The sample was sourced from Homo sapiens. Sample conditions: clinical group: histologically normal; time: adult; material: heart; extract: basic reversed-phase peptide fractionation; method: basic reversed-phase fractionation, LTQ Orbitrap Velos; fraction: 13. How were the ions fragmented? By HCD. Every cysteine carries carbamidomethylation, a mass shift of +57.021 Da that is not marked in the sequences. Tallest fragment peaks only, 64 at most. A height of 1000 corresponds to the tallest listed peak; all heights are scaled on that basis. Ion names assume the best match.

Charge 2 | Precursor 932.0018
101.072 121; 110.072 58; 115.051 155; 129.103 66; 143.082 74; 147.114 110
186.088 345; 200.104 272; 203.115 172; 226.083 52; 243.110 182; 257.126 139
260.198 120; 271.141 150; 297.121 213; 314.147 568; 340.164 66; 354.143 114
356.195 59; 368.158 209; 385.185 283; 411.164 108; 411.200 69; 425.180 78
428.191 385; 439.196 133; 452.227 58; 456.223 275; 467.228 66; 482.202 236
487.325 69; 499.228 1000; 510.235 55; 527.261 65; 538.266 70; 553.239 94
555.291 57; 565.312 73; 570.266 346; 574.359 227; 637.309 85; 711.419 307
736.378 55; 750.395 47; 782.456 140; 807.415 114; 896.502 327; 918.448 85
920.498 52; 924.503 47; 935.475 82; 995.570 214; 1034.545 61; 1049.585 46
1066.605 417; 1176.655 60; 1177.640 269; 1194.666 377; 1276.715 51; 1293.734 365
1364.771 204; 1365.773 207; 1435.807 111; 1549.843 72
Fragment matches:
m/z 147.114: y1
m/z 260.198: y2
m/z 487.325: y4
m/z 574.359: y5
m/z 711.419: y6
m/z 782.456: y7
m/z 896.502: y8
m/z 995.570: y9
m/z 1066.605: y10
m/z 1194.666: y11
m/z 1293.734: y12
m/z 1364.771: y13
m/z 1435.807: y14
m/z 1549.843: y15
m/z 115.051: b1
m/z 186.088: b2
m/z 314.147: b3
m/z 428.191: b4
m/z 499.228: b5
m/z 570.266: b6
m/z 129.103: y1-H2O
m/z 1049.585: y10-NH3
m/z 1176.655: y11-H2O
m/z 1177.640: y11-NH3
m/z 1276.715: y12-NH3
m/z 297.121: b3-NH3
m/z 411.164: b4-NH3
m/z 482.202: b5-NH3
m/z 553.239: b6-NH3
m/z 143.082: int(AA)
m/z 200.104: int(AQ)
m/z 243.110: int(QN)
m/z 257.126: int(NAA)
m/z 356.195: int(NAAV)
m/z 385.185: int(AQNA)
m/z 452.227: int(HSNI)
m/z 101.072: Q immonium
m/z 110.072: H immonium
m/z 1365.773: y13 13C
Putative IDs:
  [Carbamyl]-AAQNAAVQAVNAHSNILK, 99%
Theoretical neutral mass: 1861.9759 Da
Precursor error: +7.1 ppm
Share of listed intensity explained: 78%
Backbone bonds with an ion: 16 of 17
Source protein: MICOS complex subunit MIC60 (IMMT, Q16891)
Location: 240-257
Protein's organism: Homo sapiens
Precursor neutral mass: 1861.989 Da